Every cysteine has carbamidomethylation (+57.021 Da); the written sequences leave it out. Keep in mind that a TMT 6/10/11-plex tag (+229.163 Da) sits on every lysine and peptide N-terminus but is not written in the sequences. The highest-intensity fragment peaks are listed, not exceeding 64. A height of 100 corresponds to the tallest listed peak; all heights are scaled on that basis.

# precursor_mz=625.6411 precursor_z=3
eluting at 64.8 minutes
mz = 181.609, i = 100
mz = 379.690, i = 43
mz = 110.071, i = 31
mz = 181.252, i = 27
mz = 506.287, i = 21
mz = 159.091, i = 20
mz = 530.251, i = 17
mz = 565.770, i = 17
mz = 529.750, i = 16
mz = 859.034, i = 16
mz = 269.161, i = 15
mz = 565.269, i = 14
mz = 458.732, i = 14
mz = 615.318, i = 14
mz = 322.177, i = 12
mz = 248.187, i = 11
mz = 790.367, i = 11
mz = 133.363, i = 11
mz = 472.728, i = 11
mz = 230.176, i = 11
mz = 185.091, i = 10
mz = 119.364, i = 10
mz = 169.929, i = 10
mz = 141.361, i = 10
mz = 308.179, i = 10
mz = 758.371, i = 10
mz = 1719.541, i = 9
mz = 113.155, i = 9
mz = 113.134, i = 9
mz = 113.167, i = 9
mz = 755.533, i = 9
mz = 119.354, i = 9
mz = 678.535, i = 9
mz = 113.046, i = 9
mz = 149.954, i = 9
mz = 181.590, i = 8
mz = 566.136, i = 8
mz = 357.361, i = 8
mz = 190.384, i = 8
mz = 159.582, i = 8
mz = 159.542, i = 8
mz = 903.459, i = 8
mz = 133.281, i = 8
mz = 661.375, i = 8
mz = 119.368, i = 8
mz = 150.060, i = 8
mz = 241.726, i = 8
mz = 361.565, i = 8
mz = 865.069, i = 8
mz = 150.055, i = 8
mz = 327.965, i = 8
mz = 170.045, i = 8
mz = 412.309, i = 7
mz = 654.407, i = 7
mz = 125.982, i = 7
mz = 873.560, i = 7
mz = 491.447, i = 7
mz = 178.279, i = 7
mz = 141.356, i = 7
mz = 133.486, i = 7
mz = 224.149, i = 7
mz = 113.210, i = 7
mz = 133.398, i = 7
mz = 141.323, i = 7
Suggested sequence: FEHDWNAAFGTTHL [0.99]
PTMs: only the fixed ones
Calculated mass: 1873.8950 Da
Error: +3.4 ppm
Share of listed intensity explained: 29%
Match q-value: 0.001
Taxon: Escherichia coli
Assigned peaks:
269.161: y2
506.287: b2
322.177: b3++
758.371: b4
379.690: b4++
472.728: b5++
529.750: b6++
565.269: b7++
110.071: immonium H
159.091: immonium W
530.251: b6++ M+1
565.770: b7++ M+1

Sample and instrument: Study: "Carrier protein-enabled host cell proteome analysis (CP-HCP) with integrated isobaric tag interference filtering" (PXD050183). Species of origin: Escherichia coli. The study tests how a high-abundance recombinant protein (BSA) interferes with quantification of E. coli host cell proteins in TMT-multiplexed carrier-proteome experiments. It compares MS2 and MS3 (SPS with real-time search) acquisition methods and introduces an interference detection channel to flag co-isolation and co-fragmentation. The sample: strain: DH5-alpha; material: cell lysate digest; medium: LB broth. Proteins were cut into peptides with trypsin. Fragmentation was carried out by HCD, with Orbitrap Fusion as the instrument.